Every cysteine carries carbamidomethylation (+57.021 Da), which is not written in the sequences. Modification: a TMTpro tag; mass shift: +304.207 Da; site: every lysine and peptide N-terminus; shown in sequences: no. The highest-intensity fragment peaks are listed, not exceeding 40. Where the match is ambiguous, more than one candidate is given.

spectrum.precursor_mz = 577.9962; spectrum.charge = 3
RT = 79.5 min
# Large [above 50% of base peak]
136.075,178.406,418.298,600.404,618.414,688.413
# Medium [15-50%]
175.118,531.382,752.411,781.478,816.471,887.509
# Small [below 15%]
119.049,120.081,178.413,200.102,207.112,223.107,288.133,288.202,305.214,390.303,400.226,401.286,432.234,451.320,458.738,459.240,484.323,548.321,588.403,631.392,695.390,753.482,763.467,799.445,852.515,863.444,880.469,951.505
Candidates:
1. IISYAQGFM(+15.99)LLR - 0.99
Modified residues: oxidation on M9; Elemental formula: C74[13C]7H131N17[15N]2O20S; Precursor error: -2.7 ppm; Bonds covered: 11 of 11; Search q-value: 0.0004; Organism: Homo sapiens; Precursor neutral mass: 1730.967 Da; Order not fixed by the main ion series: none
Labelled peaks: y1 (175.12) | y2 (288.20) | y3 (401.29) | y4 (548.32) | y5 (695.39) | y6 (752.41) | y7 (880.47) | y8 (951.51) | b1 (418.30) | b2 (531.38) | b3 (618.41) | b4 (781.48) | b5 (852.52) | y4-CH4SO (484.32) | y5-CH4SO (631.39) | y6-CH4SO (688.41) | y7-CH4SO (816.47) | y7-NH3 (863.44) | y8-CH4SO (887.51) | b3-H2O (600.40) | b4-H2O (763.47) | a1 (390.30) | a4 (753.48) | internal AQ (200.10) | imm F (120.08) | imm Y (136.08) | tag ion (305.21)

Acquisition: Source organism: Homo sapiens. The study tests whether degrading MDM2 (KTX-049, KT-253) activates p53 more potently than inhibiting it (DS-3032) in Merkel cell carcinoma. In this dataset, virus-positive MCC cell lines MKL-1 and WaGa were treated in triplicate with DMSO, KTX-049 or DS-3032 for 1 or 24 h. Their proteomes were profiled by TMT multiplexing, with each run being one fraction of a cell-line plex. Protease: trypsin. These are HCD spectra acquired on Orbitrap Fusion Lumos.